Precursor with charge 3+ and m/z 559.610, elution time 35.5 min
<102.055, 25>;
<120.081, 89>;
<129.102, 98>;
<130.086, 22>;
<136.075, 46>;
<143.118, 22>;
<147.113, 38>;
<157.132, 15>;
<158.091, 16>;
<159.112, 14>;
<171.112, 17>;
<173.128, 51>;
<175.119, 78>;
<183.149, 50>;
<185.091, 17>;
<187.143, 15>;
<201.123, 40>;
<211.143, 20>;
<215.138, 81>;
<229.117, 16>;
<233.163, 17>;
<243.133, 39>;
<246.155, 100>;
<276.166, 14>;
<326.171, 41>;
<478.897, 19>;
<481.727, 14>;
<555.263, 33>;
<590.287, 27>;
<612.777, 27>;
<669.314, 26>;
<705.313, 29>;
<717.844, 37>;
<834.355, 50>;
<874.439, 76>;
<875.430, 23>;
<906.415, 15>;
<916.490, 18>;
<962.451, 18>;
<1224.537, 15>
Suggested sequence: LQ(+0.98)PLDFKEN(+0.98)AEQSR
Assignment confidence: 95%
Formula: C72H113N19O27; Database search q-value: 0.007; Organism: Homo sapiens
Ion assignments: imm E = 102.055 | imm F = 120.081 | y1-NH3 = 158.091 | y1 = 175.119 | int PL-CO = 183.149 | int LD-CO = 201.123 | int PL = 211.143 | a2 = 215.138 | int LD = 229.117 | b2 = 243.133 | int PLD = 326.171 | y12+++ = 478.897 | y8++ = 481.727 | y9++ = 555.263 | y5 = 590.287 | y10++ = 612.777 | y11++ = 669.314 | y6 = 705.313 | y12++ = 717.844 | y7 = 834.355 | y8 = 962.451 | y10 = 1224.537

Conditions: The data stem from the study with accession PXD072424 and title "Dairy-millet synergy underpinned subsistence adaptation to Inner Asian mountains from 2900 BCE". Biological source: Homo sapiens. Experimental condition: material: dental calculus; extract: EDTA demineralization, FASP tryptic digest. The proteins were cleaved with trypsin. Data were collected on Q Exactive HF.